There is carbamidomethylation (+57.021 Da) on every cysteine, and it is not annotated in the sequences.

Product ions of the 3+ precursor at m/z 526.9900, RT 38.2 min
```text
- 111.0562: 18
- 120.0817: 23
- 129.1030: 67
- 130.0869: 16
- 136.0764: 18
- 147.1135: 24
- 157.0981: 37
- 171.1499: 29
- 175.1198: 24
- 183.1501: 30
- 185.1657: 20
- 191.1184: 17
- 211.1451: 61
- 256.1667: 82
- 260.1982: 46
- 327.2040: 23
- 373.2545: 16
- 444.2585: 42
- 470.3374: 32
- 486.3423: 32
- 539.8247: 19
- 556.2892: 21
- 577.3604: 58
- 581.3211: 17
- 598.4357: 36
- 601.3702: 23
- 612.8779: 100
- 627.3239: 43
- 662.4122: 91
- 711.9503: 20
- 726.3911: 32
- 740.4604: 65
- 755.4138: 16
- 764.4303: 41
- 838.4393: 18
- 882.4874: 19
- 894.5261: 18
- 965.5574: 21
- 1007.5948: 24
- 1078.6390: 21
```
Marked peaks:
147.11 → y1
260.20 → y2
470.34 → y4
598.44 → y5
577.36 → y11^2
612.88 → y12^2
662.41 → y13^2
711.95 → y14^2
740.46 → y15^2
157.10 → b2
256.17 → b3
130.09 → y1-NH3
129.10 → a2
183.15 → internal-PI-CO
211.15 → internal-PI
327.20 → internal-GVVA
Plausible peptides:
1. VGVVAGGGRIDKPILK | 90%
Formula: C71H127N21O19
Monoisotopic mass: 1577.9617 Da
Error: -8.6 ppm
Backbone bonds with an ion: 9 of 15
Protein: Large ribosomal subunit protein uL2 (RPL8, P62917)
Position in protein: 166-181
Protein's organism: Homo sapiens
Observed mass: 1577.948 Da

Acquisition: Taxonomy: Homo sapiens. The fragments were produced by HCD.